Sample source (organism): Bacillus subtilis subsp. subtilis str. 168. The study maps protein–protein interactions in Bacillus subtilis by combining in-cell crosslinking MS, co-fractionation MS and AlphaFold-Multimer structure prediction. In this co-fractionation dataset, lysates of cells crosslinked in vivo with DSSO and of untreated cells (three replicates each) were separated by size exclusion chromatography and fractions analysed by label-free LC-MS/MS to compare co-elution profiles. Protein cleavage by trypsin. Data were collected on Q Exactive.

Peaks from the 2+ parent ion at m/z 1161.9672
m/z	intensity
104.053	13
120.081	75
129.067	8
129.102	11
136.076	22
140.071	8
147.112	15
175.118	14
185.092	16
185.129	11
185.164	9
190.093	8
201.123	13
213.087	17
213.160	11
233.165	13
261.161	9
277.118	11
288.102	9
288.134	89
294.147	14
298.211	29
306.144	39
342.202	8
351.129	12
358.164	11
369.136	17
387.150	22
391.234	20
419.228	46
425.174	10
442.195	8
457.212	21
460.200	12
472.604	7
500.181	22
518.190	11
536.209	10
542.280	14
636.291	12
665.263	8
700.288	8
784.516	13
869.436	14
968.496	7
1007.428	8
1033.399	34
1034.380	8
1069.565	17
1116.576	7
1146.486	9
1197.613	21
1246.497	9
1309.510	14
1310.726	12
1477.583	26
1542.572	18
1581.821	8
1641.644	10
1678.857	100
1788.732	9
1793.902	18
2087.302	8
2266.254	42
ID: ETSSMFVTMFESMDNEYM[Oxidation]K (0.90)
PTMs: oxidation on M18
Elemental formula: C98H147N21O36S4
Precursor error: -0.1 ppm
Bond coverage: 7 of 18
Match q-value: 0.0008
Source protein: Phosphoenolpyruvate-protein phosphotransferase (ptsI, P08838)
Protein positions: 106-124
Species: Bacillus subtilis
Precursor neutral mass: 2321.920 Da
Stretches of unproven order: E1-M5, F6-M9, F10-E11, S12-D14, N15-E16
Fragment matches: 104.053 imm. M; 120.081 imm. F; 129.102 y1-H2O; 136.076 imm. Y; 147.112 y1; 213.087 b2-H2O; 277.118 y2-NH3; 294.147 y2; 387.150 b4-H2O; 457.212 y3; 518.190 b5-H2O; 536.209 b5; 665.263 b6-H2O; 700.288 y5; 1033.399 y8; 1309.510 y10